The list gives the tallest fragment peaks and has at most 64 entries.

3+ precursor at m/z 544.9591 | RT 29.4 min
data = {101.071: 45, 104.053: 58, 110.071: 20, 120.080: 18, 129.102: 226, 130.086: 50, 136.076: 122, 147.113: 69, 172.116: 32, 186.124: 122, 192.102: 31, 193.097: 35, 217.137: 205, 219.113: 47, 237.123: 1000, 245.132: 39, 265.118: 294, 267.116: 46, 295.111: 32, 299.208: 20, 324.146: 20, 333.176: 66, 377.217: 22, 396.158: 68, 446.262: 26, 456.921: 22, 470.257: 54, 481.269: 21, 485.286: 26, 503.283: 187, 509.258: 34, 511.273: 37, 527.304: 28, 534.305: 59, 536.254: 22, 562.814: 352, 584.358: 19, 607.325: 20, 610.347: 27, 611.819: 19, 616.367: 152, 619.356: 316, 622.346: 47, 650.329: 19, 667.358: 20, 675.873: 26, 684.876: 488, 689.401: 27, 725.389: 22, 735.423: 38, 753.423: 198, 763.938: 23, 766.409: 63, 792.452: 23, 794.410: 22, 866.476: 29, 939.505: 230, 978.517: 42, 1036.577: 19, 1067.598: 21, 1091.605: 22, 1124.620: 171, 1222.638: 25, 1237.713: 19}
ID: TYMIGKWHLGLGEK
Confidence: 99%
PTMs: none
Formula: C76H117N19O19S
Calculated monoisotopic mass: 1631.8494 Da
Precursor error: +3.7 ppm
Explained intensity: 87%
Bonds covered: 12 of 13
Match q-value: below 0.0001
Order not shown by the fragments: G12-E13
Marked peaks: immonium M (104.05) | immonium H (110.07) | y1-H2O (129.10) | y1-NH3 (130.09) | immonium Y (136.08) | y1 (147.11) | int. GK (186.12) | int. MI-CO (217.14) | a2 (237.12) | int. MI (245.13) | b2 (265.12) | int. YM-CO (267.12) | int. YM (295.11) | int. IGK (299.21) | int. WH (324.15) | y3 (333.18) | y7++ (377.22) | b3 (396.16) | y4 (446.26) | y12+++ (456.92) | y8++ (470.26) | int. IGKW (485.29) | y5 (503.28) | b8++ (509.26) | y13+++ (511.27) | y9++ (534.31) | y10++ (562.81) | y11-H2O++ (610.35) | y6 (616.37) | y11++ (619.36) | y12-H2O++ (675.87) | y12++ (684.88) | y7 (753.42) | y13++ (766.41) | y8 (939.51) | y9 (1067.60) | y10 (1124.62) | y11 (1237.71)

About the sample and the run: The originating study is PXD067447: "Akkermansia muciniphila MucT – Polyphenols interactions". The sample material stems from Akkermansia muciniphila ATCC BAA-835. Digestion protease: trypsin. For these measurements the instrument was Orbitrap Exploris 480 and fragmentation was done by HCD.